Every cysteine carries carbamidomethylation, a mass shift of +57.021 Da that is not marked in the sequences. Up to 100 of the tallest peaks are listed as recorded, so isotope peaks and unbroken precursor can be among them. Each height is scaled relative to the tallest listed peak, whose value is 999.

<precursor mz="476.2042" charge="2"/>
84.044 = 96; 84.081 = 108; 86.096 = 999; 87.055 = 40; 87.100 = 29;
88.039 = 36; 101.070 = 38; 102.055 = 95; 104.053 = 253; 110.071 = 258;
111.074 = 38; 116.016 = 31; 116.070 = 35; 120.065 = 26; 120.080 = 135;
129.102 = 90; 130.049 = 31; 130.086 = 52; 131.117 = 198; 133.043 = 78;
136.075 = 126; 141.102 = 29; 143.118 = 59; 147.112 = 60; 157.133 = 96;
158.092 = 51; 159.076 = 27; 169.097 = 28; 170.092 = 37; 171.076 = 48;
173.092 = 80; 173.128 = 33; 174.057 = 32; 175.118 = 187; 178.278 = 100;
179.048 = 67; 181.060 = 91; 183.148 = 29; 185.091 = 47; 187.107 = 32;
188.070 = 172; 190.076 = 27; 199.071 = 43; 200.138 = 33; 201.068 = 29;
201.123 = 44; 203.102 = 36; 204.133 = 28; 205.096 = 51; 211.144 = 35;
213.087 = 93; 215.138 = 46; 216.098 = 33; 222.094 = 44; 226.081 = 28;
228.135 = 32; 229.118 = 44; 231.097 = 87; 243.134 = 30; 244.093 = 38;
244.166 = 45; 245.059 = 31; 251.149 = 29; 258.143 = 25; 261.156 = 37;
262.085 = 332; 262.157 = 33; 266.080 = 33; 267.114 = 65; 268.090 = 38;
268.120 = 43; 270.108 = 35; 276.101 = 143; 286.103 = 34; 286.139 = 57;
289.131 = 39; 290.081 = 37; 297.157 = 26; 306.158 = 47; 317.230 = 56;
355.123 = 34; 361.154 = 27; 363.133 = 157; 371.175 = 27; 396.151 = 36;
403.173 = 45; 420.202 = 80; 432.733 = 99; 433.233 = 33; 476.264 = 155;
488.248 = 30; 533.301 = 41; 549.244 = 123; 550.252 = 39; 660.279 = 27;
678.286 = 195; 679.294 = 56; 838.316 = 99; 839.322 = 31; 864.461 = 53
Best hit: LCEENMR (0.99)
Mods: only the fixed ones | Formula: C36H62N12O14S2 | Calculated mass: 950.3950 Da | Error: -1.2 ppm | Backbone bonds with an ion: 6 of 6 | Protein: Elongation factor 2 (EEF2, P13639) | Location: 692-698 | Organism: Homo sapiens | Termini: one end was not made by the enzyme | Stretches of unproven order: none
What each peak is:
- y1 +R, 175.118
- y2 +M, 306.158
- y3 +N, 420.202
- y4 +E, 549.244
- y5 +E, 678.286
- y6 +C, 838.316
- y1-NH3, 158.092
- y2-NH3, 289.131
- y3-NH3, 403.173
- y5-H2O, 660.279
- immonium E-H2O, 84.044
- immonium L/I, 86.096
- immonium N, 87.055
- immonium E, 102.055
- immonium M, 104.053
- immonium C(cam), 133.043
- immonium L/I isotope, 87.100
- y4 isotope, 550.252
- y5 isotope, 679.294
- y6 isotope, 839.322

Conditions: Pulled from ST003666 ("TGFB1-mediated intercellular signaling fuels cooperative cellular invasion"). The sample material stems from Homo sapiens. Sample details: material: conditioned medium; strain: leader subpopulation. Enzyme: trypsin. These are HCD spectra acquired on Thermo Orbitrap Fusion Lumos Tribrid.